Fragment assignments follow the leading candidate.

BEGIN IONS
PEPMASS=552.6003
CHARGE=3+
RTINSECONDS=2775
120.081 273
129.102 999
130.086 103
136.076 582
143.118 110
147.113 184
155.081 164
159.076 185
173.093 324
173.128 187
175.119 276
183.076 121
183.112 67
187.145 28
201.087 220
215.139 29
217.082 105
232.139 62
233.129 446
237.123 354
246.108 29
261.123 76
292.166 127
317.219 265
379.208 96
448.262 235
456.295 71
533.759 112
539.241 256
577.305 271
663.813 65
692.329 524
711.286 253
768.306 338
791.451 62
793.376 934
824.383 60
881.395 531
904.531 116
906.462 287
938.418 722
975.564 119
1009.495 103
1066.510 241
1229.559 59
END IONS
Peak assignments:
175.119	y1
232.139	y2
379.208	y3
539.241	y4
711.286	y5
768.306	y6
881.395	y7
938.418	y8
1066.510	y9
533.759	y9^2+
1229.559	y10
663.813	y11^2+
183.112	b2-H2O
173.128	a2
120.081	immonium F
136.076	immonium Y
Putative peptide: LSEPYKGIGD[Carbamidomethyl]C[Carbamidomethyl]FGR
Assignment confidence: 0.90
Alternatives: none
Modifications: carbamidomethylation on D10 and carbamidomethylation on C11; Chemical formula: C72H110N20O23S; Precursor error: +1.0 ppm; Intensity explained: 38%; Backbone bonds with an ion: 11 of 13; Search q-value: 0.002; Observed mass: 1654.779 Da

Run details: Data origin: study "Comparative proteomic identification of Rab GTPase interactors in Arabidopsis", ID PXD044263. Derived from Arabidopsis thaliana. Peptides were produced with trypsin as the protease. Instrument = Q Exactive.